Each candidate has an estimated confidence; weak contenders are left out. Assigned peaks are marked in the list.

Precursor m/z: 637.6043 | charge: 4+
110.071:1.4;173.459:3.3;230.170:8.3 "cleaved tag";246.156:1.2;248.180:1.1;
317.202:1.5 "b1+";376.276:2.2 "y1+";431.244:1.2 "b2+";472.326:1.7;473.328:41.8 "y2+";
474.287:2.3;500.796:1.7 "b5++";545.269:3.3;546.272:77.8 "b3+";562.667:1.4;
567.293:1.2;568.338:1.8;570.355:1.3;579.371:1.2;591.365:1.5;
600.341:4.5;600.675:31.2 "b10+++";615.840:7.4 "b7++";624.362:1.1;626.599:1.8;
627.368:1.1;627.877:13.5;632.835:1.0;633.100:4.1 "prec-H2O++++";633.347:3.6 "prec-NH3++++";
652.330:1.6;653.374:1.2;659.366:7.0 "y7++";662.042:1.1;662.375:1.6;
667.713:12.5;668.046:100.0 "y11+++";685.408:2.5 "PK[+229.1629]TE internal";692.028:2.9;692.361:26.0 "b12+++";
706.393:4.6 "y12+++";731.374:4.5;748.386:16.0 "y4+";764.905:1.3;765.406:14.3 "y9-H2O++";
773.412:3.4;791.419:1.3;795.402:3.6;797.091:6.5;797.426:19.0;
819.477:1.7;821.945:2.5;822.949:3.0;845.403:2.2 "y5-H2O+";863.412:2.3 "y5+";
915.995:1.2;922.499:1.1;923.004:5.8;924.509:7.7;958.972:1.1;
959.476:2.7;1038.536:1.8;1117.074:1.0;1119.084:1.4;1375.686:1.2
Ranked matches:
  [+229.1629]-SNDPK[+229.1629]TEPK[+229.1629]N[+0.9840]C[+57.0215]DPK[+229.1629] (prob. 0.99)
PTMs: a TMT 6/10/11-plex tag on the N-terminus, a TMT 6/10/11-plex tag on K5, a TMT 6/10/11-plex tag on K9, deamidation on N10, carbamidomethylation on C11 and a TMT 6/10/11-plex tag on K14; Theoretical neutral mass: 2546.3822 Da; Mass error: +2.3 ppm; Share of listed intensity explained: 72%; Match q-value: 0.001; Protein's organism: Homo sapiens; Measured neutral mass: 2546.388 Da

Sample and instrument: Sample source (organism): Homo sapiens. Cleaved with trypsin. Tandem mass spectra were obtained on Orbitrap Fusion by means of HCD fragmentation.